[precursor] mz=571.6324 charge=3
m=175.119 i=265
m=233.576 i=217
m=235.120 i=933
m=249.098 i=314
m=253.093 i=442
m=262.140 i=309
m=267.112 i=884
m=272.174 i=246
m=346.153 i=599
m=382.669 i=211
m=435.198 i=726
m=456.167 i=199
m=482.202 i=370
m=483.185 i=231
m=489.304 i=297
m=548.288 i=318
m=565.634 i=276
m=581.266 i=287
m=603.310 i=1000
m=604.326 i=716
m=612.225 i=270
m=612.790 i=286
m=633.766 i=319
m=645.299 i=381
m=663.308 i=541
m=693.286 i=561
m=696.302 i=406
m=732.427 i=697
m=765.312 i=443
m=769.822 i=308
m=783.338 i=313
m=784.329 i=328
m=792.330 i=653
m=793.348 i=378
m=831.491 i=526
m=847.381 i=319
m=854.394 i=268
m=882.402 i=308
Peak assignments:
| m/z | ion |
|---|---|
| 262.140 | y2 +DK |
| 489.304 | y4 +VK |
| 604.326 | y5 +D |
| 732.427 | y6 +K |
| 831.491 | y7 +V |
| 267.112 | b2 +HE |
| 482.202 | b4 +SQ |
| 581.266 | b5 +V |
| 696.302 | b6 +D |
| 783.338 | b7 +S |
| 882.402 | b8 +V |
| 612.790 | b11++ +VKD |
| 249.098 | b2-H2O |
| 765.312 | b7-H2O |
| 565.634 | p-H2O+++ |
Peptide call: HESQVDSVVKDVKDK
ID confidence: secure, 99%
Alternative assignments: -
Formula: C72H121N21O27
Monoisotopic mass: 1711.8741 Da
Error: +0.8 ppm
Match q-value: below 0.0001
Source protein: Receptor expression-enhancing protein 5 (Reep5, Q60870)
Position in protein: 144-158
Taxon: Mus musculus
Stretches of unproven order: H1-E2, S3-Q4, V12-K13, D14-K15

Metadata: This sample is of Mus musculus origin. Proteins were subjected to digestion with trypsin. Which instrument and fragmentation? Orbitrap Exploris 480 and HCD.